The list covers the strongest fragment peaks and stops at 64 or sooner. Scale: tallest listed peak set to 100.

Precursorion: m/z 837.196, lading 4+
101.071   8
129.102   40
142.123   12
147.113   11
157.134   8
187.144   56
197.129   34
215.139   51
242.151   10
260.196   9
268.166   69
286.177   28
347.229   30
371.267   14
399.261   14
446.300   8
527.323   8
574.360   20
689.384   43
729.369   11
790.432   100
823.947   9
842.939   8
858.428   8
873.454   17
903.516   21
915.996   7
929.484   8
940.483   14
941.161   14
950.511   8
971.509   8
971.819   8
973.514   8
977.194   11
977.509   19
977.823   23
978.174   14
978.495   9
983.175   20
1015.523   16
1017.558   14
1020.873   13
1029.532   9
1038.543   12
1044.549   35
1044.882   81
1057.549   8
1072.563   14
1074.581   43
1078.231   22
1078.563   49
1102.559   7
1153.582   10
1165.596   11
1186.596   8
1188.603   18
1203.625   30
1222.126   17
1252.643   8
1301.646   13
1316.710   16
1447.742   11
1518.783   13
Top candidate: ITALQSDIKATEEDALKAMLEGNLTDQVSLK (prob. 99%)
Formula: C143H245N37O52S
Intensity explained: 82%
Source protein: Gliding motility-associated protein GldM (Celly_0757, F0RCB2)
Position in protein: 199-229
Peak annotations:
101.071   8 immonium Q
129.102   40 y1-H2O+
142.123   12 ?
147.113   11 y1+
157.134   8 ?
187.144   56 a2+
197.129   34 b2-H2O+
215.139   51 b2+
242.151   10 int(LQ)
260.196   9 y2+
268.166   69 b3-H2O+
286.177   28 b3+
347.229   30 y3+
371.267   14 a4+
399.261   14 b4+
446.300   8 y4+
527.323   8 b5+
574.360   20 y5+
689.384   43 y6+
729.369   11 b7+
790.432   100 y7+
823.947   9 y15++
842.939   8 ?
858.428   8 ?
873.454   17 ?
903.516   21 y8+
915.996   7 y17++
929.484   8 ?
940.483   14 y26+++
941.161   14 ?
950.511   8 ?
971.509   8 ?
971.819   8 ?
973.514   8 y18++
977.194   11 ?
977.509   19 ?
977.823   23 ?
978.174   14 ?
978.495   9 ?
983.175   20 y27+++
1015.523   16 b19++
1017.558   14 y9+
1020.873   13 y28+++
1029.532   9 b29+++
1038.543   12 ?
1044.549   35 y29+++
1044.882   81 y29+++ isotope
1057.549   8 y10-NH3+
1072.563   14 ?
1074.581   43 y10+
1078.231   22 y30+++
1078.563   49 y30+++ isotope
1102.559   7 y20++
1153.582   10 ?
1165.596   11 ?
1186.596   8 y11-NH3+
1188.603   18 y22++
1203.625   30 y11+
1222.126   17 b23++
1252.643   8 y23++
1301.646   13 ?
1316.710   16 y12+
1447.742   11 y13+
1518.783   13 y14+

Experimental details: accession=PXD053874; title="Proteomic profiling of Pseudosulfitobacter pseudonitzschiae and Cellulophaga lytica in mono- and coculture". Species listed for the study: Cellulophaga lytica and Pseudosulfitobacter pseudonitzschiae. Experimental condition: material: cells from agar colonies; medium: RMAR agar (1.2% agar). For digestion, trypsin was used. Instrument: Orbitrap Exploris 480 (fragmentation by HCD).